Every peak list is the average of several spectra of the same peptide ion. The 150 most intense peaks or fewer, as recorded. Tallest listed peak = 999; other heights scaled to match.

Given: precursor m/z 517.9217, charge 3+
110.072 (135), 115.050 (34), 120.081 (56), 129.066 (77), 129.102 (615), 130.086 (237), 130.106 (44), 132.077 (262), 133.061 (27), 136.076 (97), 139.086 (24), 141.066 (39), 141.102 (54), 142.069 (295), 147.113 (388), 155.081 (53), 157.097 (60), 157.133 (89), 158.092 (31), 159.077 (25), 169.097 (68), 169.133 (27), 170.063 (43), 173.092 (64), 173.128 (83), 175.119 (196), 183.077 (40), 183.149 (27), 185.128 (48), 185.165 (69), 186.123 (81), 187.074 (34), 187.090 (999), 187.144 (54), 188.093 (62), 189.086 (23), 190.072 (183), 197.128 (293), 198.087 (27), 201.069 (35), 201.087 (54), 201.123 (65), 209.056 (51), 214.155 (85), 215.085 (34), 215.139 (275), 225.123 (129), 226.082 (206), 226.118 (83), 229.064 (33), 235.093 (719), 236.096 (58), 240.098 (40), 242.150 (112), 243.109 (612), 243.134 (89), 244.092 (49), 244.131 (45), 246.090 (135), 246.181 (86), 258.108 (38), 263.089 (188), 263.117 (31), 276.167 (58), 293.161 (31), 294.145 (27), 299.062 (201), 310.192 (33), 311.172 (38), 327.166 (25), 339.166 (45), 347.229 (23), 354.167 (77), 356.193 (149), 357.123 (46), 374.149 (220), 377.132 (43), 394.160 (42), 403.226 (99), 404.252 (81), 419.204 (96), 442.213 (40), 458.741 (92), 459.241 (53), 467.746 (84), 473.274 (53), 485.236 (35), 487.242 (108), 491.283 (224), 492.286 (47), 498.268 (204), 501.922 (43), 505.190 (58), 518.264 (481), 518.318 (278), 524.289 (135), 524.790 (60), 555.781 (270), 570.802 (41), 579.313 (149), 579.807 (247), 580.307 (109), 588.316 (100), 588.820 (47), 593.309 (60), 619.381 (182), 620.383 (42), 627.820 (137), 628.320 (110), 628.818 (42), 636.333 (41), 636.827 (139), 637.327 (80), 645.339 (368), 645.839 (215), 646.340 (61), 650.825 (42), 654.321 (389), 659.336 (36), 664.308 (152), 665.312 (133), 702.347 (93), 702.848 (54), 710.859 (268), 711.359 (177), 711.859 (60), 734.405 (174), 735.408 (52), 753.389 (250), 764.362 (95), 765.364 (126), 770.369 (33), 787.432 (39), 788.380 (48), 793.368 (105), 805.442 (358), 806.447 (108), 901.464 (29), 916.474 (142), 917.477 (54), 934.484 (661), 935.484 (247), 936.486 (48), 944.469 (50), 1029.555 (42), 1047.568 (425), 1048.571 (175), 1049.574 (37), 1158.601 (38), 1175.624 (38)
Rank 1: MMNQIEADKSGTVK (confidence 99%)
Modified residues: none
Molecular formula: C63H110N18O23S2
Bond coverage: 13 of 13
Fragment annotation:
235.093 a2
934.484 y9
129.102 y1-H2O
1047.568 y10
147.113 y1
645.339 y12^2+
805.442 y8
710.859 y13^2+
935.484 y9 M+1
579.807 y11-NH3^2+
130.086 y1-NH3
491.283 y5
374.149 internal MNQ
645.839 y12^2+ M+1
263.089 b2
619.381 y6
711.359 y13^2+ M+1
1048.571 y10 M+1
734.405 y7
579.313 y11-H2O^2+
356.193 internal NQI
916.474 y9-H2O
636.827 y12-NH3^2+
524.289 y10^2+
580.307 y11-NH3^2+ M+1
806.447 y8 M+1
588.316 y11^2+
403.226 y8^2+
702.347 y13-NH3^2+
458.741 y9-H2O^2+
246.181 y2
467.746 y9^2+
404.252 y4
637.327 y12-NH3^2+ M+1
646.340 y12^2+ M+2
711.859 y13^2+ M+2
524.790 y10^2+ M+1
236.096 a2 M+1
505.190 b4
702.848 y13-NH3^2+ M+1
917.477 y9-H2O M+1
473.274 y5-H2O
459.241 y9-H2O^2+ M+1
735.408 y7 M+1
936.486 y9 M+2
588.820 y11^2+ M+1
492.286 y5 M+1
130.106 y1-H2O M+1
377.132 b3
1029.555 y10-H2O
620.383 y6 M+1
636.333 y12-H2O^2+
787.432 y8-H2O
1175.624 y11
1158.601 y11-NH3
1049.574 y10 M+2
485.236 internal NQIE
310.192 y6^2+
347.229 y3

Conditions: The sample material stems from Escherichia coli. How were the ions fragmented? By HCD.